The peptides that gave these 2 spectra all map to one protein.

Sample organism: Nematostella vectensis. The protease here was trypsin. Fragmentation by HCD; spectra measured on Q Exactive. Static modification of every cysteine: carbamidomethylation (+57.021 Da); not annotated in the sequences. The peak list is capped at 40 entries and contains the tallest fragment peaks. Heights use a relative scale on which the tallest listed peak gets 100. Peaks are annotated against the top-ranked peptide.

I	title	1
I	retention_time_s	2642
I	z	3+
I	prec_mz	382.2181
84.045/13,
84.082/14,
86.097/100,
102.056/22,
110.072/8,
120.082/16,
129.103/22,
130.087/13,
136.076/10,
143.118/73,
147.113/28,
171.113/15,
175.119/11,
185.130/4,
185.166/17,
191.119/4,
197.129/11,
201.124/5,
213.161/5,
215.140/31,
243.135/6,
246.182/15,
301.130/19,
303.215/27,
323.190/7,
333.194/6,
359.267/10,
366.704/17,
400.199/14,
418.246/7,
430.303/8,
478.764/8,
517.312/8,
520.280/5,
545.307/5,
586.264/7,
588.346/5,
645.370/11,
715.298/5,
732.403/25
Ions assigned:
- y1 +R, 175.119
- y2 +K, 303.215
- y3 +D, 418.246
- y4 +V, 517.312
- y5 +A, 588.346
- y6 +G, 645.370
- y6++, 323.190
- y7 +S, 732.403
- y7++, 366.704
- b2 +GL, 171.113
- y9-H2O++, 478.764
- a2, 143.118
- internal LS, 201.124
- internal LE-CO, 215.140
- internal LE, 243.135
- imm E-H2O, 84.045
- imm K-NH3, 84.082
- imm L/I, 86.097
- imm E, 102.056
Best candidate: GLELSGAVDKR
Conf.: 99%
Competing matches: nothing close

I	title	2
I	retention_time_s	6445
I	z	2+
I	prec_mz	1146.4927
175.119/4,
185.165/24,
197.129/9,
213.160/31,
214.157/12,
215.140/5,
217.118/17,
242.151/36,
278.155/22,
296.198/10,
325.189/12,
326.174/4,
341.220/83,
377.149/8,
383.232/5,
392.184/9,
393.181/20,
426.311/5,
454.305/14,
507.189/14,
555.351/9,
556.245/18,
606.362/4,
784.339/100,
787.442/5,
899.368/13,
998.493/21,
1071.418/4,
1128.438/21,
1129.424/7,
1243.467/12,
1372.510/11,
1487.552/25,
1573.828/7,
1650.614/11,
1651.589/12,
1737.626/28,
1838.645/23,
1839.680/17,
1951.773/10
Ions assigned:
- y2 +MK, 278.155
- y3 +D, 393.181
- y4 +Y, 556.245
- y6 +PM, 784.339
- y7 +D, 899.368
- y9 +GD, 1071.418
- y10 +G, 1128.438
- y11 +D, 1243.467
- y12 +E, 1372.510
- y13 +D, 1487.552
- y14 +Y, 1650.614
- y15 +S, 1737.626
- y17 +LT, 1951.773
- b2 +VL, 213.160
- b3 +Q, 341.220
- b4 +L, 454.305
- b5 +T, 555.351
- b7-H2O, 787.442
- a2, 185.165
- a4, 426.311
- internal LT-H2O, 197.129
- internal LQ-CO, 214.157
- internal LT, 215.140
- internal LQ, 242.151
Best candidate: VLQLTSYDEDGGDDPMYDMK
Conf.: 99%
Competing matches: nothing close

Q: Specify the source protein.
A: Vinculin (NEMVEDRAFT_v1g245872, A7SKI3).

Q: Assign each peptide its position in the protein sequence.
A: VLQLTSYDEDGGDDPMYDMK (244-263), GLELSGAVDKR (345-355).

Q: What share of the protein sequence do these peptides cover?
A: Of the 901 residues in the protein, the peptides cover 31, or 3%.